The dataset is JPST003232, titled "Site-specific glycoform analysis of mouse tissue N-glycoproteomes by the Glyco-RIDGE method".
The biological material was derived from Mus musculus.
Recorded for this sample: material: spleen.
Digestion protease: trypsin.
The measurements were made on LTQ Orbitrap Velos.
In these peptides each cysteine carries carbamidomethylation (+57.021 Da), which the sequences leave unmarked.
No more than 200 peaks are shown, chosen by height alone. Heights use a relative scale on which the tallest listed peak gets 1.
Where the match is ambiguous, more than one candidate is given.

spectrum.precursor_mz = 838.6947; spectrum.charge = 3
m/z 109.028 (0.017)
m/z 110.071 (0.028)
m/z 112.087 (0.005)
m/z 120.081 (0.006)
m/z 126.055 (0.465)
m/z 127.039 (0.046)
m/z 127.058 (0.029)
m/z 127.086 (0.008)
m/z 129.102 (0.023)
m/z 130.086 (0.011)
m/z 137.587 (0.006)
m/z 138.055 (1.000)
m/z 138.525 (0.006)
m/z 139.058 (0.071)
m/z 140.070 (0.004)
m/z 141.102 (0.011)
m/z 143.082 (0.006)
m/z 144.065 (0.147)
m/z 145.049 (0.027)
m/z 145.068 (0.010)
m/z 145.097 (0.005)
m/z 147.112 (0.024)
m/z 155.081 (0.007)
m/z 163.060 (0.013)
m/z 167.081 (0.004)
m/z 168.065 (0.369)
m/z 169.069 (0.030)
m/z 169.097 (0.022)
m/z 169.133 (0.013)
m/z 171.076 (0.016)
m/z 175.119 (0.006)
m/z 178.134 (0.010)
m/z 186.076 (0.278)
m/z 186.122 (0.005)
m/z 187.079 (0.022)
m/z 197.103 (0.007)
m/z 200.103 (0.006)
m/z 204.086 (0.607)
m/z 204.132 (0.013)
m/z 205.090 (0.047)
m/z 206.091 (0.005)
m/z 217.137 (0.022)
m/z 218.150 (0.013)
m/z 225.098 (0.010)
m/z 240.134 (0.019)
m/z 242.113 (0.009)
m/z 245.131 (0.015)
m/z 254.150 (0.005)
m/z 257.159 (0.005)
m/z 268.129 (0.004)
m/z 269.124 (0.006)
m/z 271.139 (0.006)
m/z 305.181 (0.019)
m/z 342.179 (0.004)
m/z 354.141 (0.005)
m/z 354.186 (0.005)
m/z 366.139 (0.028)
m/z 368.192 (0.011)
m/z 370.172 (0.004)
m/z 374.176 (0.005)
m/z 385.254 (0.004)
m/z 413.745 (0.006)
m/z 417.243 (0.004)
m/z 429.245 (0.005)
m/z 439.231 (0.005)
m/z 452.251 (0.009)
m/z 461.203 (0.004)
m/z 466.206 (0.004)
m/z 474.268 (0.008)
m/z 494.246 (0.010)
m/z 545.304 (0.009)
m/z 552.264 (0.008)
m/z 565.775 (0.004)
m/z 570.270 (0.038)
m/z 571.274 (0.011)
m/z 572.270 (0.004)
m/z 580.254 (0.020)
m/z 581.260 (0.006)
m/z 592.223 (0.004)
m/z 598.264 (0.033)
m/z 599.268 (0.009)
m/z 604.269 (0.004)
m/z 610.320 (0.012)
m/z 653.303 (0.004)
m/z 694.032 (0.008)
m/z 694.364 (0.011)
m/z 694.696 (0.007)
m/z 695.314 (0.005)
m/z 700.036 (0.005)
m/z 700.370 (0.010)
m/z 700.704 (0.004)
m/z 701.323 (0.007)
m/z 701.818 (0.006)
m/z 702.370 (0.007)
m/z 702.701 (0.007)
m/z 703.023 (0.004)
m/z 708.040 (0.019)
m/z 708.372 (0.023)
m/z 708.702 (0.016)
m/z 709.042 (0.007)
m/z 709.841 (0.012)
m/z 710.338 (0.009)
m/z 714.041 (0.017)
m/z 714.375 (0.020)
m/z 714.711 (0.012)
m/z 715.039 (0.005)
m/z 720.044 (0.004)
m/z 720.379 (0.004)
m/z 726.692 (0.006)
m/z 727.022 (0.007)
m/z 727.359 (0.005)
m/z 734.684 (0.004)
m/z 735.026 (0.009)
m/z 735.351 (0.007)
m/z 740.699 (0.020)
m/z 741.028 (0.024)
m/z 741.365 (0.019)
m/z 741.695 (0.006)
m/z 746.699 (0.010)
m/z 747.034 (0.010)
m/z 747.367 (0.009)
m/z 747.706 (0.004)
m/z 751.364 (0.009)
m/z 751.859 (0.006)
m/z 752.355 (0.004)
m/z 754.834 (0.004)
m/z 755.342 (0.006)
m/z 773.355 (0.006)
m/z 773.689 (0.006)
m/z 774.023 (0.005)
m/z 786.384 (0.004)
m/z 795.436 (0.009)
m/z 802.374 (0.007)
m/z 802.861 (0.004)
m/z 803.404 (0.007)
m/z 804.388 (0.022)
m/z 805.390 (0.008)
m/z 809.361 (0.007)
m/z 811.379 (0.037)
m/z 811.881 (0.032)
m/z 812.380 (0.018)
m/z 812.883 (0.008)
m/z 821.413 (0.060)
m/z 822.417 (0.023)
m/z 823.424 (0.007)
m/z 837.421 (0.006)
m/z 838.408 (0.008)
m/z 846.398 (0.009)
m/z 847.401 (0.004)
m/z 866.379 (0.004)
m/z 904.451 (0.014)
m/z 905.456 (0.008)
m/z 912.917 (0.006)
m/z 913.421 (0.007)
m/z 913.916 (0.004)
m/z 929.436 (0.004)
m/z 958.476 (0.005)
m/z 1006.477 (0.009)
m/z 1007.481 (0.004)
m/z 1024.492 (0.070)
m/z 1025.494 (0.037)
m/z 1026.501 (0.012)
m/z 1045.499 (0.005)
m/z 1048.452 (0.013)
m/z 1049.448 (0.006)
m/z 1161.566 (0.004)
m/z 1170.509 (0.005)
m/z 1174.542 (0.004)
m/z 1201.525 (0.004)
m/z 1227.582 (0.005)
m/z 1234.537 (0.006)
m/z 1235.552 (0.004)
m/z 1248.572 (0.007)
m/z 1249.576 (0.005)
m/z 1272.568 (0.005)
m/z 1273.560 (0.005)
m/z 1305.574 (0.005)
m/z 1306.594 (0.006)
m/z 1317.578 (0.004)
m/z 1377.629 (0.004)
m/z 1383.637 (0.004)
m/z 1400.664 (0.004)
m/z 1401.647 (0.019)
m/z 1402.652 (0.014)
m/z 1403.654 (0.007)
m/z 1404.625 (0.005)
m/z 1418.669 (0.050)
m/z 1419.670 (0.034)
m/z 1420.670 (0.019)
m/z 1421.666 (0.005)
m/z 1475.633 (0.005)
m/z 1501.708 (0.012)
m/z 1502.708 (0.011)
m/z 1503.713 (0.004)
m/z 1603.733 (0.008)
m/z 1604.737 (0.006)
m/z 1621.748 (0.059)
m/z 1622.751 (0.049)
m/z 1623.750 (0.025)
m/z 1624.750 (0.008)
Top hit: IMESHPN[+1095.3966]GTFSAK - fairly high
Chemical formula: C103H164N20O50S; Precursor mass error: -0.1 ppm; Explained intensity: 66%; Bonds covered: 6 of 12; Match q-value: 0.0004; Protein match: Immunoglobulin heavy constant mu (Ighm, P01872); Location: 274-286; Neutral mass: 2513.062 Da; Order not fixed by the main ion series: I1-M2, E3-H5, P6-N7, G8-F10
Fragment matches:
HexNAc fragment oxonium	138.055
HexNAc oxonium	204.086
HexNAc-2H2O oxonium	168.065
HexNAc-H2O oxonium	186.076
HexNAc fragment oxonium	144.065
HexNAc fragment oxonium iso1	139.058
y8+	821.413
Y1+	1621.748
Y0+	1418.669
Y1+ iso1	1622.751
HexNAc oxonium iso1	205.090
a5+	570.270
Y1++	811.379
Y0+ iso1	1419.670
b5+	598.264
Y1++ iso1	811.881
HexNAc-2H2O oxonium iso1	169.069
imm(H)	110.071
HexHexNAc oxonium	366.139
Y1+ iso2	1623.750
y1+	147.112
y8+ iso1	822.417
y1-H2O+	129.102
a2+	217.137
HexNAc-H2O oxonium iso1	187.079
y8-NH3+	804.388
b5-H2O+	580.254
Y0+ iso2	1420.670
y3+	305.181
Y1++ iso2	812.380
b2+	245.131
y2+	218.150
y6+	610.320
Y0++	709.841
a5+ iso1	571.274
y1-NH3+	130.086
HexNAc fragment oxonium iso1	145.068
internal SH	225.098
b5+ iso1	599.268
Y0++ iso1	710.338
Y1+ iso3	1624.750
Y1++ iso3	812.883
y8-NH3+ iso1	805.390
y8+ iso2	823.424
internal SH-CO	197.103
internal PNG	269.124
b5-H2O+ iso1	581.260
Y0+ iso3	1421.666
internal ESH	354.141
HexNAc oxonium iso2	206.091
internal PNGT	370.172
internal PNGTFS	604.269